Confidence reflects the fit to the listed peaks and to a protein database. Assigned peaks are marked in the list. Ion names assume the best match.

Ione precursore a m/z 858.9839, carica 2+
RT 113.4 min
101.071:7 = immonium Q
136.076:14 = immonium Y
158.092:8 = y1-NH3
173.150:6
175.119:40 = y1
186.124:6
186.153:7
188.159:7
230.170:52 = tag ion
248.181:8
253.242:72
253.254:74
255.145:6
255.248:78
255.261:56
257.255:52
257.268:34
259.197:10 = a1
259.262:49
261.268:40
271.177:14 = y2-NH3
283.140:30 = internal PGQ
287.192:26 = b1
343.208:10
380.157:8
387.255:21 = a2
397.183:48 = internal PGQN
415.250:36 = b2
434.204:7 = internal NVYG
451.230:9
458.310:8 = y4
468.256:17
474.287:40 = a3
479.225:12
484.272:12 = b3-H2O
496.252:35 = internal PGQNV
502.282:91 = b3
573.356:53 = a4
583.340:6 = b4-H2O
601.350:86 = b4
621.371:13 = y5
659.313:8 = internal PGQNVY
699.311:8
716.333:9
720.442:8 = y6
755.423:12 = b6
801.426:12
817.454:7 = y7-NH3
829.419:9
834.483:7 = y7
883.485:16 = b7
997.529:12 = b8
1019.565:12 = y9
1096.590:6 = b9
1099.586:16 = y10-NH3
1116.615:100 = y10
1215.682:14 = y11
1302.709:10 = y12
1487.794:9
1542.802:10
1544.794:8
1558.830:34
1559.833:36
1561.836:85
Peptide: [TMT6plex]-GQSVPGQNVYGILR
ID confidence: 0.99
Protein: GPI-anchor transamidase component GPAA1 (MGAL_10B049340, A0A8B6FPW3)

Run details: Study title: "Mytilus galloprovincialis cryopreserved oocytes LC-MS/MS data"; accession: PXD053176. The material is from Mytilus galloprovincialis. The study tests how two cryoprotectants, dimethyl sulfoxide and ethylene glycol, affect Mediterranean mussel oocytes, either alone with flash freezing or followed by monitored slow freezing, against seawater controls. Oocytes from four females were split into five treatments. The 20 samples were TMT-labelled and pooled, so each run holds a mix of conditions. Experimental condition: material: oocytes; multiplexed conditions: seawater control, DMSO 1.5 M, ethylene glycol 1.5 M, each cryoprotectant with flash freezing or monitored slow freezing; fraction: 5. Proteins were subjected to digestion with trypsin. Run on LTQ Orbitrap Elite.